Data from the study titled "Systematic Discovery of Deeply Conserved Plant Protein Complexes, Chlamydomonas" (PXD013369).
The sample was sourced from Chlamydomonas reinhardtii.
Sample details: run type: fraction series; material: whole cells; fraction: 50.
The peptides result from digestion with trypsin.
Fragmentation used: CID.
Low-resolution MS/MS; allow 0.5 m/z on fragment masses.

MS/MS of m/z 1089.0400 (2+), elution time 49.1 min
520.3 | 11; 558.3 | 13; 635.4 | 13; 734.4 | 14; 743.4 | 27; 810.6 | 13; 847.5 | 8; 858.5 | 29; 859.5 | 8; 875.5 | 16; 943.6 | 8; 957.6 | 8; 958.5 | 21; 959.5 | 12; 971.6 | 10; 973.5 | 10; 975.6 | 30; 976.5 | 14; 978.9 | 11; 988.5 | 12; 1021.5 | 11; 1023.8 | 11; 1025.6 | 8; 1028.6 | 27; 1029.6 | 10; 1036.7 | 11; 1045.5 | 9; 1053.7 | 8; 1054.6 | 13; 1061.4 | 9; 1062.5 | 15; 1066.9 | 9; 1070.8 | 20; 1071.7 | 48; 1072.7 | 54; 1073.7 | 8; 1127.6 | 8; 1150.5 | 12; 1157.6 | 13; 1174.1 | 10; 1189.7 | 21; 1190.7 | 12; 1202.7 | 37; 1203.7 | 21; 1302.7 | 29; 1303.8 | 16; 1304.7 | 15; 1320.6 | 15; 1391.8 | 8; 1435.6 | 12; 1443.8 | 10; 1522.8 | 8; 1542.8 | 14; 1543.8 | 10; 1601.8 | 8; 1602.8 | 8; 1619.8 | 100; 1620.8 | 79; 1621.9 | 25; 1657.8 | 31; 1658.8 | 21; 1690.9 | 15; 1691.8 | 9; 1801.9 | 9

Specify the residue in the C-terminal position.
That is lysine (K).

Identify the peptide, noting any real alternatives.
KDDQAPGYLVDQIVDQTGSK 0.99

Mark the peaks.
y5 = 520.3, y6 = 635.4, y7 = 734.4, y8 = 847.5, y9 = 975.6, y11 = 1189.7, y12 = 1302.7, y14 = 1522.8, y15 = 1619.8, y15(2+) = 810.6, y16 = 1690.9, b5 = 558.3, b8 = 875.5, b9 = 988.5, b11 = 1202.7, b13 = 1443.8, b14 = 1542.8, b15 = 1657.8, y9-18 = 957.6, y15-18 = 1601.8, y17-17 = 1801.9, b8-17 = 858.5, b9-17 = 971.6, y9-17 or y18-18(2+) = 958.5, b8-17+i = 859.5, y9+i = 976.5, y11+i = 1190.7, b11+i = 1203.7, y12+i = 1303.8, b14+i = 1543.8, y15+i = 1620.8, b15+i = 1658.8, y16+i = 1691.8

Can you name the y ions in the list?
y5, y6, y7, y8, y9, y11, y12, y14, y15 and y16.